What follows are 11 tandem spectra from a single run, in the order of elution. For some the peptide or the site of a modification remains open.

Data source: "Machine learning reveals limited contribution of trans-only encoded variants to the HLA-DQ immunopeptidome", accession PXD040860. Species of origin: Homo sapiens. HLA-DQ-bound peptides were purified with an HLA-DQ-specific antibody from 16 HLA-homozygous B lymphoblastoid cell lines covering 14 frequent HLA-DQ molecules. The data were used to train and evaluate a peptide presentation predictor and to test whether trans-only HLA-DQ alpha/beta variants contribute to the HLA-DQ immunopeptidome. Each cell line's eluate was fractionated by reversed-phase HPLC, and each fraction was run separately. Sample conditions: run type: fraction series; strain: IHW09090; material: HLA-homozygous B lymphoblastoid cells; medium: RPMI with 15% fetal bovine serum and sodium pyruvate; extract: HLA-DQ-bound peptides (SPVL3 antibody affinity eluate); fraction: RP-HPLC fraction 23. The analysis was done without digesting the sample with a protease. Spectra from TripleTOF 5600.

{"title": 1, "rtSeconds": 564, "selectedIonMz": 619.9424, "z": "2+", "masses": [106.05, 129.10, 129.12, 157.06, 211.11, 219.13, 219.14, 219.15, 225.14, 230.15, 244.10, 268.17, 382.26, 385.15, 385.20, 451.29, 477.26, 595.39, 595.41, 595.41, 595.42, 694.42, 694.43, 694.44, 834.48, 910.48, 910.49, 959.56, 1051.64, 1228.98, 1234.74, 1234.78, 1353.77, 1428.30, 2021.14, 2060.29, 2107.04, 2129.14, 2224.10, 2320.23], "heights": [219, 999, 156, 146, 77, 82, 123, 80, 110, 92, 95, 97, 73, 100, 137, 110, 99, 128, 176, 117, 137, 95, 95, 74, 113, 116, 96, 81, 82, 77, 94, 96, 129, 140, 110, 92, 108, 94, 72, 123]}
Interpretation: KGALKKVLAKAL-(-0.98)
Posterior probability: 60%
Labelled peaks: -

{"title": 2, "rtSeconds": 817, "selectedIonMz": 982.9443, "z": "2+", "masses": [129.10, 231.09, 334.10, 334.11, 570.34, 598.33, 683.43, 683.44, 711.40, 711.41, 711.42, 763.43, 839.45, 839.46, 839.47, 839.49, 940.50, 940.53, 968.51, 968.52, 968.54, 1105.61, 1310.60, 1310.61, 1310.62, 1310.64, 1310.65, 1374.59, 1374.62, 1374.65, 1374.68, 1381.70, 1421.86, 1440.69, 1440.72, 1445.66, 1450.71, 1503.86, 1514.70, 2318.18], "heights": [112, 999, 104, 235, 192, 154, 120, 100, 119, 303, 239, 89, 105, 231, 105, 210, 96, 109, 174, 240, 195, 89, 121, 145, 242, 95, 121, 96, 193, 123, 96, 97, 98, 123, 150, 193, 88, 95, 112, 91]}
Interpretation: SPSRGLIQEM(+15.99)SGDASVCPD
Posterior probability: 90%
Labelled peaks:
| m/z | ion |
|---|---|
| 231.09 | y2 |
| 334.11 | y3 |
| 598.33 | b6 |
| 711.41 | b7 |
| 839.47 | b8 |
| 968.52 | b9 |
| 1310.62 | b13-CH4SO |
| 1374.62 | b13 |
| 1445.66 | b14 |
| 1514.70 | b15-H2O |

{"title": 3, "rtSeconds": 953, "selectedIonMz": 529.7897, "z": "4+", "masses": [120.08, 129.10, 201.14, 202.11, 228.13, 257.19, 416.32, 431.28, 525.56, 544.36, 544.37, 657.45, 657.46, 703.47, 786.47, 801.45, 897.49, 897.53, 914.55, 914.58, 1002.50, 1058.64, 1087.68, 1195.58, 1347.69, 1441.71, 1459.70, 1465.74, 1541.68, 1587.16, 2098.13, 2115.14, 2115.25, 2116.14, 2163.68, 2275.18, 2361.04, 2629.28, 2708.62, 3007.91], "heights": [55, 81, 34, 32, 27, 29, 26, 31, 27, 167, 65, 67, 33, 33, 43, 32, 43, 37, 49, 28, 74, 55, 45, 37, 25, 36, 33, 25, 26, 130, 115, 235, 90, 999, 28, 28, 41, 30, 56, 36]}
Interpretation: EEM(+15.99)RKLQATVQELQKRL
Posterior probability: 90%
Labelled peaks:
| m/z | ion |
|---|---|
| 544.36 | y4 |
| 657.45 | y5 |
| 786.47 | y6 |
| 914.55 | y7 |
| 1002.50 | b8 |
| 1441.71 | b12-H2O |
| 1459.70 | b12 |

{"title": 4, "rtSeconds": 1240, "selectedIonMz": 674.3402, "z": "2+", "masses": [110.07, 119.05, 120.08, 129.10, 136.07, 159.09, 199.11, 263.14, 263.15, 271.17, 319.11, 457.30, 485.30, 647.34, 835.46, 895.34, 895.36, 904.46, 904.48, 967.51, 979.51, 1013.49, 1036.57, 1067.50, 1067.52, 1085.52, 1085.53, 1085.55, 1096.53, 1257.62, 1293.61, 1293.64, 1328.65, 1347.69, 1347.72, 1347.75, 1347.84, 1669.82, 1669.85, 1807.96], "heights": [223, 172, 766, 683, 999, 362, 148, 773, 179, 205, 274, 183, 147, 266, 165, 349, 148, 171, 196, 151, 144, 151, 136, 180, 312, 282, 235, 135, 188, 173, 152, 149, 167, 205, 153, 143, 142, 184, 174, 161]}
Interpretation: NLHGGSVVASYPF
Posterior probability: 60%
Labelled peaks:
| m/z | ion |
|---|---|
| 110.07 | H immonium |
| 120.08 | F immonium |
| 136.07 | Y immonium |
| 263.14 | y2 |
| 904.46 | b10-H2O |
| 1067.52 | b11-H2O |
| 1085.53 | b11 |

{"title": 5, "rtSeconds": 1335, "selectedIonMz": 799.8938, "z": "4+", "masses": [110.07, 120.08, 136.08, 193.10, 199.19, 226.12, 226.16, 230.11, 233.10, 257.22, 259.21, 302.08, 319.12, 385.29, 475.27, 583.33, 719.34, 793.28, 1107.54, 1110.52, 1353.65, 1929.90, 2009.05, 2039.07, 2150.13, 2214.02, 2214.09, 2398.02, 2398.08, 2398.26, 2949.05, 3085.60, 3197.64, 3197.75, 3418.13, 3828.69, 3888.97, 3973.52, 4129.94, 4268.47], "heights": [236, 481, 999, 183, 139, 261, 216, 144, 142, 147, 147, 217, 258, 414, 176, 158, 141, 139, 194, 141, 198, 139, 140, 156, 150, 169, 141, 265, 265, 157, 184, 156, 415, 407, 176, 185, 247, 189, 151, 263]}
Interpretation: no confident match

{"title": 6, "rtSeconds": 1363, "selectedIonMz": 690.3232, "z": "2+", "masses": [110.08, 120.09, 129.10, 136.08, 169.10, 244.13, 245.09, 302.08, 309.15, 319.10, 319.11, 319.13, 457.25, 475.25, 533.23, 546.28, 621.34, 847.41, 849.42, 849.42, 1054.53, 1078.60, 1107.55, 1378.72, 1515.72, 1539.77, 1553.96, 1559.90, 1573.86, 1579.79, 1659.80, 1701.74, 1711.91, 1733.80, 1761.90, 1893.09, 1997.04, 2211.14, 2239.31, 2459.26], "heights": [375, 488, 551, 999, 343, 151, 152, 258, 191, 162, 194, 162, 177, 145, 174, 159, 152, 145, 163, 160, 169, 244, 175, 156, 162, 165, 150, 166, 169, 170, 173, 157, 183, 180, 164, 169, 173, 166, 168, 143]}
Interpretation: none found

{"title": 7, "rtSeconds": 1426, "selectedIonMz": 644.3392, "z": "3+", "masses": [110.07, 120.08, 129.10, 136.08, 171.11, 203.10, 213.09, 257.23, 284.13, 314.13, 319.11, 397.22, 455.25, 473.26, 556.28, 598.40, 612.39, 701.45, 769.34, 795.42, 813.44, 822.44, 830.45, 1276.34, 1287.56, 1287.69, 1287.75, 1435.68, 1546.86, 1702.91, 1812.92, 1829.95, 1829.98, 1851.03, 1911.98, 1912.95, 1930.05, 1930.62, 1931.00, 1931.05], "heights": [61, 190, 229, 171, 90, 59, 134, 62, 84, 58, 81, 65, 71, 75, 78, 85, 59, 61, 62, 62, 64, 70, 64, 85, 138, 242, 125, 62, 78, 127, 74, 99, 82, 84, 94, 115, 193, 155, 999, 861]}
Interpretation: TPDAMKAAMALEKKLNQA
Posterior probability: 60%
Labelled peaks:
| m/z | ion |
|---|---|
| 171.11 | a2 |
| 314.13 | b3 |
| 769.34 | b8-NH3 |
| 813.44 | y7-NH3 |
| 1287.69 | y12 |
| 1546.86 | y14 |
| 1812.92 | y17-NH3 |
| 1829.95 | y17 |
| 1931.00 | p |

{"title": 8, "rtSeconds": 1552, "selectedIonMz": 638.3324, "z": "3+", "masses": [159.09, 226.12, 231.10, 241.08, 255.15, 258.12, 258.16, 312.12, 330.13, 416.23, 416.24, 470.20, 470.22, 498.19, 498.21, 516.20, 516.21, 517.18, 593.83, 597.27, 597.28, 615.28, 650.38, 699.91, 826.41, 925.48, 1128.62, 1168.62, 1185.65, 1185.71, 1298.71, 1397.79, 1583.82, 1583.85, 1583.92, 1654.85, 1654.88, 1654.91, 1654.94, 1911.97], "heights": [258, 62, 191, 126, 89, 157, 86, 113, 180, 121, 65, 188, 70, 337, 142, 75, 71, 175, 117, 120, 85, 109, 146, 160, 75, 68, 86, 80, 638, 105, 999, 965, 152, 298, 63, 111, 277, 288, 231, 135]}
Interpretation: EEAWVIGSVVARAEGSPR
Posterior probability: 90%
Labelled peaks:
| m/z | ion |
|---|---|
| 159.09 | W immonium |
| 231.10 | a2 |
| 241.08 | b2-H2O |
| 255.15 | y2-NH3 |
| 258.12 | AW internal |
| 312.12 | b3-H2O |
| 330.13 | b3 |
| 416.23 | y4 |
| 498.19 | b4-H2O |
| 516.21 | b4 |
| 597.27 | b5-H2O |
| 615.28 | b5 |
| 826.41 | y8-NH3 |
| 925.48 | y9-NH3 |
| 1128.62 | y11 |
| 1168.62 | y12-NH3 |
| 1185.65 | y12 |
| 1298.71 | y13 |
| 1397.79 | y14 |
| 1583.85 | y15 |
| 1654.91 | y16 |

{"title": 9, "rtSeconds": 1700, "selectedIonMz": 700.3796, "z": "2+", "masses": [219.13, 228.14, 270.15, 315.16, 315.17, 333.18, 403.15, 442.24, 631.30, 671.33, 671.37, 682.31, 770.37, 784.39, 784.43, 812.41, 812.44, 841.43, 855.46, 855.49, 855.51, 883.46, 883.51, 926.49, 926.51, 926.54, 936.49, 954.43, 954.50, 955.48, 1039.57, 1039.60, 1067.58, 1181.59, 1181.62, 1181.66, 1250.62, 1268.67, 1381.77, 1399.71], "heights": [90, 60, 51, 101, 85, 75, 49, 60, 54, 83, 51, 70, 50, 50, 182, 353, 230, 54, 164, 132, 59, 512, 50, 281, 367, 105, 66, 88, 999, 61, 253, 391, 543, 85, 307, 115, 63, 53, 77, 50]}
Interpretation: EDRLGGAIAAINSI
Posterior probability: 90%
Labelled peaks:
| m/z | ion |
|---|---|
| 219.13 | y2 |
| 228.14 | IN internal |
| 315.17 | y3-H2O |
| 333.18 | y3 |
| 442.24 | b9++ |
| 682.31 | b7-NH3 |
| 784.43 | a8 |
| 812.41 | b8 |
| 812.44 | y9-NH3 |
| 883.46 | b9 |
| 936.49 | b10-H2O |
| 954.50 | b10 |
| 1067.58 | b11 |
| 1181.62 | b12 |
| 1268.67 | b13 |

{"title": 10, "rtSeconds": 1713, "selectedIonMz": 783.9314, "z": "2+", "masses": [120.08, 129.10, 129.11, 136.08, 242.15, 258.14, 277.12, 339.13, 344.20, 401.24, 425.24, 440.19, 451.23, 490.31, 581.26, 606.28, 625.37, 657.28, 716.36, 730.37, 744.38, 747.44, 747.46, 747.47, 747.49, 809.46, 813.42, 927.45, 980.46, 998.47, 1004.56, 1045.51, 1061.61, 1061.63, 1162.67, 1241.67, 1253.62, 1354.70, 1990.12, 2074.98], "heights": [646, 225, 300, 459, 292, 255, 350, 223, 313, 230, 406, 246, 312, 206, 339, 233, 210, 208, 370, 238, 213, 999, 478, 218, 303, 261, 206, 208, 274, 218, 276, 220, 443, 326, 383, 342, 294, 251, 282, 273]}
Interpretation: SGLFTGGSLPPARLPP
Posterior probability: 90%
Labelled peaks:
| m/z | ion |
|---|---|
| 258.14 | b3 |
| 747.44 | y7 |
| 1061.61 | y11 |
| 1162.67 | y12 |
| 1241.67 | b13 |

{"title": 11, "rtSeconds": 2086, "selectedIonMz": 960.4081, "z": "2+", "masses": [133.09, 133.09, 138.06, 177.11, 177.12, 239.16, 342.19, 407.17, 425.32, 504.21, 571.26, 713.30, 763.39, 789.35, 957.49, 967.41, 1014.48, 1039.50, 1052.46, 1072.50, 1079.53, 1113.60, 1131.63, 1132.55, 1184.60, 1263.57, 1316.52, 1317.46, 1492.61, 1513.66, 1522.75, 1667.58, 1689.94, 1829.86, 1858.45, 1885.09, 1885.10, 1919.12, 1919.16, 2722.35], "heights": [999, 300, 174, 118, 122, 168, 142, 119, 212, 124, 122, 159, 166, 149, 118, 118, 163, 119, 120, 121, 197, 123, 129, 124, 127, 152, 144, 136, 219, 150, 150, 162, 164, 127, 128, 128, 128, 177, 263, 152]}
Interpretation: no peptide assigned